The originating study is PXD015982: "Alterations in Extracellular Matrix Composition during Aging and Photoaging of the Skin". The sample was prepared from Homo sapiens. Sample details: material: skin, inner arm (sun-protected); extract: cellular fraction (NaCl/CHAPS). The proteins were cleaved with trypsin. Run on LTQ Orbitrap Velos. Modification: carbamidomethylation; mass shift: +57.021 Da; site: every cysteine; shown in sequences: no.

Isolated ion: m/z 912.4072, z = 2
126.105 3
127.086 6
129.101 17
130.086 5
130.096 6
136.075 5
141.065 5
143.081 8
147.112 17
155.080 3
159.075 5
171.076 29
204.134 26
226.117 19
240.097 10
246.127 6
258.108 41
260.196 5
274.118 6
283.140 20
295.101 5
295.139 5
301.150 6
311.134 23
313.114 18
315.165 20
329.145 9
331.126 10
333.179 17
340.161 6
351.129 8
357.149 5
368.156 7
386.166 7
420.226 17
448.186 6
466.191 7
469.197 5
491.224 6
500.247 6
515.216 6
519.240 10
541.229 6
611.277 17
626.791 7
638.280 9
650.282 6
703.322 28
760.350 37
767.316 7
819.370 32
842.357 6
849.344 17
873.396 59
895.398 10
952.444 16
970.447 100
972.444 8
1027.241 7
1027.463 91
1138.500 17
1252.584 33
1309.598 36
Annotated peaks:
y1 +K	147.112
y2 +G	204.134
y3 +E	333.179
y5 +GE	519.240
y7 +PS	703.322
y8 +G	760.350
y9 +P(ox)	873.396
y10 +P	970.447
y11 +G	1027.463
y13 +PQ	1252.584
y13^2	626.791
y14 +G	1309.598
y18^2	819.370
b6	515.216
y1-H2O	129.101
y1-NH3	130.086
y3-H2O	315.165
y10-H2O	952.444
y12-NH3	1138.500
a2	159.075
int(GP-CO)	127.086
int(P(ox)G-CO)	143.081
int(GP)	155.080
int(P(ox)G)	171.076
int(PQ)	226.117
int(P(ox)GS-H2O)	240.097
int(P(ox)GS)	258.108
int(GPQ)	283.140
int(P(ox)GSA)	329.145
int(GPQG)	340.161
int(P(ox)GSAG)	386.166
Best match: GEP(ox)GSAGPQGPP(ox)GPSGEEGK
Match probability: 0.70
Also possible: none close